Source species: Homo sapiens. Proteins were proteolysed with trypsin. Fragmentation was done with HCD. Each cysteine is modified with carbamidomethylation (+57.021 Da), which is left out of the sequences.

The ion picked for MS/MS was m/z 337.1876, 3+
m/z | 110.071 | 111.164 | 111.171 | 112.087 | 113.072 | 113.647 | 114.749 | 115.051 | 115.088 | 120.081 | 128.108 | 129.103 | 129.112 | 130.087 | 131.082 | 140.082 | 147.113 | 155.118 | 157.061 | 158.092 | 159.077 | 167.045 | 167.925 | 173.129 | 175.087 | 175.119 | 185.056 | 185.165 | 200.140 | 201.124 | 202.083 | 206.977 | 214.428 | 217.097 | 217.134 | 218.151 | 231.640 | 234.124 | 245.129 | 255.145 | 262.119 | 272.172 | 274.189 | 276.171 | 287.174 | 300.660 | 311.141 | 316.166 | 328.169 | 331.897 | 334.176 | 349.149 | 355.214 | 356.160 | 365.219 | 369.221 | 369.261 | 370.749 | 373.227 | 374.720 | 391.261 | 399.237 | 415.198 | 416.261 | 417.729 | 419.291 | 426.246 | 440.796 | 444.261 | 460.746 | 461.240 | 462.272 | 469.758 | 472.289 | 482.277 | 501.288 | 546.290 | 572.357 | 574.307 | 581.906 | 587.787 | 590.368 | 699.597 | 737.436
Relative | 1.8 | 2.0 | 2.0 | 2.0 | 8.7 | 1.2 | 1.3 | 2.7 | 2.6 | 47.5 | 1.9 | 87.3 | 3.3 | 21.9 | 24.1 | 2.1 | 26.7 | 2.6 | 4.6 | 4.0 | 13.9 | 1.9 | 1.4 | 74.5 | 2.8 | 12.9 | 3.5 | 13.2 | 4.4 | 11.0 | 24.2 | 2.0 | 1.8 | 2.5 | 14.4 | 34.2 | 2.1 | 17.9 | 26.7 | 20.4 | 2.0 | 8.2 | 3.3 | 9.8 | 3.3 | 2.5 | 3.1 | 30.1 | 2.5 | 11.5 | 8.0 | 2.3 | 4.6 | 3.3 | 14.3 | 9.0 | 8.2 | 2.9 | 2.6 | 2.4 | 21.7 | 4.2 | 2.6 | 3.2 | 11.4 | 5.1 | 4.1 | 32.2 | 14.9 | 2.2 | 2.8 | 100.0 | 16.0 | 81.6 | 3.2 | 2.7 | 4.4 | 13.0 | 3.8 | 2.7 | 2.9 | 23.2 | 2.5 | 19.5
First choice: ASNFKPFAK - almost certain, 99%
Formula: C48H72N12O12; Monoisotopic mass: 1008.5393 Da; Backbone bonds with an ion: 8 of 8; Taxon: Homo sapiens; Measured neutral mass: 1008.541 Da; Order not shown by the fragments: none
Interpreted peaks: immonium F = 120.08; y1-H2O = 129.10; y1-NH3 = 130.09; a2 = 131.08; y1 = 147.11; b2 = 159.08; y2-H2O = 200.14; y2-NH3 = 201.12; y2 = 218.15; y4++ = 231.64; a3 = 245.13; y5-NH3++ = 287.17; PFA internal = 316.17; SNF internal = 349.15; y3 = 365.22; y6++ = 369.22; FKP internal = 373.23; y7-NH3++ = 417.73; y7++ = 426.25; y4-H2O = 444.26; y4 = 462.27; y8++ = 469.76; y5 = 590.37; y6 = 737.44